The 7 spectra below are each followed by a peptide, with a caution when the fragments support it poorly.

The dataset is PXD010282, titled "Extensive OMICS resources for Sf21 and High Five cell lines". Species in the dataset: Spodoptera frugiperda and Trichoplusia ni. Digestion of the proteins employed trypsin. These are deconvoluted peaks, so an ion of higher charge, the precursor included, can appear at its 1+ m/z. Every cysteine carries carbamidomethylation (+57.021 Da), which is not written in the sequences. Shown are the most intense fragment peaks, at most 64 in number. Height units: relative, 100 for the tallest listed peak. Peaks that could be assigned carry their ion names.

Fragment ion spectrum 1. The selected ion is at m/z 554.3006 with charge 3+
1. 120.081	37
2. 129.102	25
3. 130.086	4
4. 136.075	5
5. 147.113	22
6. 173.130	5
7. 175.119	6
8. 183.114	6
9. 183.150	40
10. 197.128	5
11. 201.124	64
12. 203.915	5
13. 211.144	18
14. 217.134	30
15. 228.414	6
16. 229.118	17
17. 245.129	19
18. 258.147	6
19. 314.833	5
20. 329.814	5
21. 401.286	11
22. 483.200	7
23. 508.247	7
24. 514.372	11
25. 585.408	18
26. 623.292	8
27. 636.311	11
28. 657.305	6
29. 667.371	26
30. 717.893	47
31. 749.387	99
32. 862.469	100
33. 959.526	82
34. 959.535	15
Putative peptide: none found

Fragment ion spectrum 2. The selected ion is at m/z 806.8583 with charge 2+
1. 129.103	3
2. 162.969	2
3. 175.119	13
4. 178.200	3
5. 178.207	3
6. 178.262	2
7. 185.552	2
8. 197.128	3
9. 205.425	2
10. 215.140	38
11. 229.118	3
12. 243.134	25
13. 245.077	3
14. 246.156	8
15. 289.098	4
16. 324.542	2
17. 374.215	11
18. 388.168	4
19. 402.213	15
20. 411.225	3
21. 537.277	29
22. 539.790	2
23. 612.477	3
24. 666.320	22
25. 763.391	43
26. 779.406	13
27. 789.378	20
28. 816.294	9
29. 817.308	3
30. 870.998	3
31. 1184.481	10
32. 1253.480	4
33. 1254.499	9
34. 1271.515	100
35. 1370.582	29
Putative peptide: unknown

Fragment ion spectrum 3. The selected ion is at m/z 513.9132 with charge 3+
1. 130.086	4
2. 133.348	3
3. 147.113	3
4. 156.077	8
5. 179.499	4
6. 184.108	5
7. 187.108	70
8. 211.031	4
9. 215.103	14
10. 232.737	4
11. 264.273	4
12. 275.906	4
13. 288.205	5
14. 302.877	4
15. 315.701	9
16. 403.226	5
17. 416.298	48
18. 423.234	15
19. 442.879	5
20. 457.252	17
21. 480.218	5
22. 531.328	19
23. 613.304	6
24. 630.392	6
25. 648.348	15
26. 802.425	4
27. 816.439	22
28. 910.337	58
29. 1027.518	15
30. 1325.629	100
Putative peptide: no confident match

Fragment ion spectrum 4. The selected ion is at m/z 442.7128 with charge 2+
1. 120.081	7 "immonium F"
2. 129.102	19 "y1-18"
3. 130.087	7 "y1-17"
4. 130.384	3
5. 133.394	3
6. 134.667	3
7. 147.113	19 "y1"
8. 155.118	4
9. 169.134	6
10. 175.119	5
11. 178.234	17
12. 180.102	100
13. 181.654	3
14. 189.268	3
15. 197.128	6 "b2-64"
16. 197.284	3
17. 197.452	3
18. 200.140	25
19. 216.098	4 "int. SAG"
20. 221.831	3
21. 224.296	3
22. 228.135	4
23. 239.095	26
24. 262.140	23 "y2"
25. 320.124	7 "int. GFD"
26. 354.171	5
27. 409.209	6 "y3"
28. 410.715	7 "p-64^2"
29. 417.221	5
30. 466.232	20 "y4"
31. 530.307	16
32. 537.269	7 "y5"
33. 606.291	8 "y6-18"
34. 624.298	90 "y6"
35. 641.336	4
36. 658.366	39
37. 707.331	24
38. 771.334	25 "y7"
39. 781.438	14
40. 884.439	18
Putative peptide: LM[Oxidation]SAGFDK, firm
Chemical formula: C38H61N9O13S
Backbone bonds with an ion: 7 of 7
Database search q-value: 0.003
Taxon: Trichoplusia ni

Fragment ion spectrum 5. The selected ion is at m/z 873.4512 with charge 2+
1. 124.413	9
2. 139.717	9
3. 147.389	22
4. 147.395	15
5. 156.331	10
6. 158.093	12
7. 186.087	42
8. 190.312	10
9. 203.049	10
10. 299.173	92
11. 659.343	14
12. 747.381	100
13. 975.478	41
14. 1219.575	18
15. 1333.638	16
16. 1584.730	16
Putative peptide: unassigned

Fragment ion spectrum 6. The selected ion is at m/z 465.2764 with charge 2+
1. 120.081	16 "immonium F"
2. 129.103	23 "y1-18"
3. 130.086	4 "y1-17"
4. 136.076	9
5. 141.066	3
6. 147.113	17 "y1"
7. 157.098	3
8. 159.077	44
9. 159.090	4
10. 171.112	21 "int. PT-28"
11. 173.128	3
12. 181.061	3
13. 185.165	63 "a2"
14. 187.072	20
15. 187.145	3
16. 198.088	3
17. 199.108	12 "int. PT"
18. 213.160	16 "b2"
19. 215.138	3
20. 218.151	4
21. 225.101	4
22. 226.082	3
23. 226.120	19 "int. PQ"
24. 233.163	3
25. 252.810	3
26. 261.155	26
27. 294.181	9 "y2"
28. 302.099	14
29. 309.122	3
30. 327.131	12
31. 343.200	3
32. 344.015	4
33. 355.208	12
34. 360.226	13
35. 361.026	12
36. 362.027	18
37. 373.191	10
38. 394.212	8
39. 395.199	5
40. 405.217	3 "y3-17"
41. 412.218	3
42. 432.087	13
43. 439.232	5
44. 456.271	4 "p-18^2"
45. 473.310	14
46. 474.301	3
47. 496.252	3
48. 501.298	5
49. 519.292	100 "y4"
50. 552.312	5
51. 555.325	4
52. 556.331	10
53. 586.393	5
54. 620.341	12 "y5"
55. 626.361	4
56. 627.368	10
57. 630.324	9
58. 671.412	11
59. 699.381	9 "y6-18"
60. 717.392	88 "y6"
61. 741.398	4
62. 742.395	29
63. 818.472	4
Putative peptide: VIPTPQFK, good
Chemical formula: C45H72N10O11
Backbone bonds with an ion: 5 of 7
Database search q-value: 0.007
Taxon: Trichoplusia ni

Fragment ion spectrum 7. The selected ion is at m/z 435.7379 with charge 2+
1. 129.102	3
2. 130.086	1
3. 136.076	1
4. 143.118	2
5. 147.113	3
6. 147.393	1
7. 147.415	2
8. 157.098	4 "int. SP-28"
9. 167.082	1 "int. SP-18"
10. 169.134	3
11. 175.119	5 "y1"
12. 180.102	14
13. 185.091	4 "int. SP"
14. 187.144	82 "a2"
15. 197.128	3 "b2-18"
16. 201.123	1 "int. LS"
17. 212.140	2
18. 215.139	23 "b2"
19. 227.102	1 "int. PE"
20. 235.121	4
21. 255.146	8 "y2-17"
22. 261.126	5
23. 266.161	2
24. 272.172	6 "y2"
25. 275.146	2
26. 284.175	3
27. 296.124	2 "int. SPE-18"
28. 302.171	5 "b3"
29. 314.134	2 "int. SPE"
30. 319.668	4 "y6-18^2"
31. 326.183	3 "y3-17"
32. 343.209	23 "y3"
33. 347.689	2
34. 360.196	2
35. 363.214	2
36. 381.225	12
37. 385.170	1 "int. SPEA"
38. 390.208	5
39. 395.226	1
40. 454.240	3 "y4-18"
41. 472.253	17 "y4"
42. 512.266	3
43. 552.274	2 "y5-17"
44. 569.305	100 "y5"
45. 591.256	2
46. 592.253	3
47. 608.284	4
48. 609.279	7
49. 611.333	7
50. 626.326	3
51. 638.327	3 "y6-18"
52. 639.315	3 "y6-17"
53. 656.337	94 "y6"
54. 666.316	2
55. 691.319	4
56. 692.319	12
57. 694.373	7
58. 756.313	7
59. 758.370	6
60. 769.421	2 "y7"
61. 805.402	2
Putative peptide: TLSPEAPR, firm
Chemical formula: C37H63N11O13
Backbone bonds with an ion: 7 of 7
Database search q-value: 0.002
Taxon: Trichoplusia ni